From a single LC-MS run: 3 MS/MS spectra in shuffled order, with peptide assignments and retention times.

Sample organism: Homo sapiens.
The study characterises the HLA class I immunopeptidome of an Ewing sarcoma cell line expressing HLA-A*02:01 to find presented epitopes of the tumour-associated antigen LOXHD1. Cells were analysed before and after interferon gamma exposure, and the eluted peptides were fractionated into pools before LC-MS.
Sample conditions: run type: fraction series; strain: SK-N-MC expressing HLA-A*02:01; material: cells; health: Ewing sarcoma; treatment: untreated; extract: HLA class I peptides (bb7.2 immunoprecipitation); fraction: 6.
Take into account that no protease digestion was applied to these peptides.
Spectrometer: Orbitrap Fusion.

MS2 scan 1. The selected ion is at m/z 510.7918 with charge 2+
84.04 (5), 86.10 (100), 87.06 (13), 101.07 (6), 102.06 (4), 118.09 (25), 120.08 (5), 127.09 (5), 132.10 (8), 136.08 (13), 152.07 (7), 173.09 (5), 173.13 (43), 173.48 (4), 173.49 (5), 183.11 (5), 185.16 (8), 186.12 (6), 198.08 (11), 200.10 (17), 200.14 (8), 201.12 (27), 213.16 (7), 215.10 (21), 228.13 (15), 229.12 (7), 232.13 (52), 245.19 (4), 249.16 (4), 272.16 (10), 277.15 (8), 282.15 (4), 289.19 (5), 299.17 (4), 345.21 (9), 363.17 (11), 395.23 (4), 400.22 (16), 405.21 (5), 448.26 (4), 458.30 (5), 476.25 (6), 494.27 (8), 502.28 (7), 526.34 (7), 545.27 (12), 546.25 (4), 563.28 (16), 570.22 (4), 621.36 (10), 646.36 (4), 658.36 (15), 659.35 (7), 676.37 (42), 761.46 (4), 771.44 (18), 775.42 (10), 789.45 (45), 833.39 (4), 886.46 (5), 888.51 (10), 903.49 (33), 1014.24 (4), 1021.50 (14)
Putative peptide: SLAQYLINV
Conf.: confident
Fragment annotation:
- 84.04: imm(Q-17)
- 86.10: imm(L/I)
- 87.06: imm(N)
- 101.07: imm(Q)
- 118.09: y(1)
- 136.08: imm(Y)
- 173.13: a(2)
- 183.11: b(2)-18
- 200.10: AQ internal
- 200.14: IN-28 internal
- 201.12: b(2)
- 215.10: y(2)-17
- 228.13: IN internal
- 232.13: y(2)
- 249.16: YL-28 internal
- 272.16: b(3)
- 277.15: YL internal
- 345.21: y(3)
- 363.17: AQY internal
- 400.22: b(4)
- 405.21: QYL internal
- 458.30: y(4)
- 476.25: LAQY internal
- 502.28: precursor-17^2
- 545.27: b(5)-18
- 546.25: b(5)-17
- 563.28: b(5)
- 621.36: y(5)
- 658.36: b(6)-18
- 676.37: b(6)
- 771.44: b(7)-18
- 789.45: b(7)
- 886.46: b(8)-17
- 903.49: b(8)
RT: 99.8 min

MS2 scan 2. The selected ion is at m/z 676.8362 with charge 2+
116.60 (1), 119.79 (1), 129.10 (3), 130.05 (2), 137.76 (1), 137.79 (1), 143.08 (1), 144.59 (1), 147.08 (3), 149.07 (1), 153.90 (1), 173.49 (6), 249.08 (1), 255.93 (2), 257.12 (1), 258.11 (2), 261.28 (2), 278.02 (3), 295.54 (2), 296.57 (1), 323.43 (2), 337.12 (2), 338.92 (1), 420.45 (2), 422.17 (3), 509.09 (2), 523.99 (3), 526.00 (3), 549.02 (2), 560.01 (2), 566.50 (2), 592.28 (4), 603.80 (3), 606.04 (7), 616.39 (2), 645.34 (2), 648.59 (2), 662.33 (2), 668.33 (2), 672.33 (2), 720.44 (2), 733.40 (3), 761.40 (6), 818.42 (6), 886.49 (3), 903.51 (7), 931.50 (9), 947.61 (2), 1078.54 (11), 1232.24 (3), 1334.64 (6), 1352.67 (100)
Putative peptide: RVYENVGLM[Oxidation]QQ
Conf.: confident
Fragment annotation:
- 130.05: y(1)-17
- 147.08: y(1)
- 257.12: y(2)-18
- 258.11: y(2)-17
- 422.17: y(3)
- 592.28: y(5)
- 603.80: b(10)^2
- 662.33: b(5)
- 668.33: precursor-17^2
- 733.40: a(6)
- 761.40: b(6)
- 818.42: b(7)
- 903.51: a(8)
- 931.50: b(8)
- 1078.54: b(9)
- 1352.67: precursor
RT: 41.0 min

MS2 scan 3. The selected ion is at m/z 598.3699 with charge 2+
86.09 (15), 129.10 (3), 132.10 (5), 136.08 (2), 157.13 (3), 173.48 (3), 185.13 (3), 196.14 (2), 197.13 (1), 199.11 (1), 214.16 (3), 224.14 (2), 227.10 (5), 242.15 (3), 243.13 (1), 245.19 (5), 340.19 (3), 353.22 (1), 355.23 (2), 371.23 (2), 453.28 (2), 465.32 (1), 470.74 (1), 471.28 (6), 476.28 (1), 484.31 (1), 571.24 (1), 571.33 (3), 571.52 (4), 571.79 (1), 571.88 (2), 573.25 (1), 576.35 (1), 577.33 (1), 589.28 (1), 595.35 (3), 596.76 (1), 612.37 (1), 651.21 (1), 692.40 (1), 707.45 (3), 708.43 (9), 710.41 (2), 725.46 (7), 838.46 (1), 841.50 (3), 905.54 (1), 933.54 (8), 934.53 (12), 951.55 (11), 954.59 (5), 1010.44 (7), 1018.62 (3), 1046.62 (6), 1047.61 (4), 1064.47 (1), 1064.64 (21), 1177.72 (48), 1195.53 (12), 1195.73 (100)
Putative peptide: QLIKELPELL
Conf.: confident
Fragment annotation:
- 86.09: imm(L/I)
- 132.10: y(1)
- 214.16: a(2)
- 224.14: b(2)-18
- 242.15: b(2)
- 245.19: y(2)
- 340.19: ELP internal
- 353.22: IKE-18 internal
- 355.23: b(3)
- 371.23: IKE internal
- 453.28: y(4)-18
- 465.32: b(4)-18
- 471.28: y(4)
- 476.28: b(8)^2
- 484.31: LIKE internal
- 595.35: b(5)-17
- 612.37: b(5)
- 707.45: b(6)-18
- 708.43: b(6)-17
- 725.46: b(6)
- 841.50: y(7)
- 933.54: b(8)-18
- 934.53: b(8)-17
- 951.55: b(8)
- 954.59: y(8)
- 1046.62: b(9)-18
- 1047.61: b(9)-17
- 1064.64: b(9)
- 1195.73: precursor
RT: 87.9 min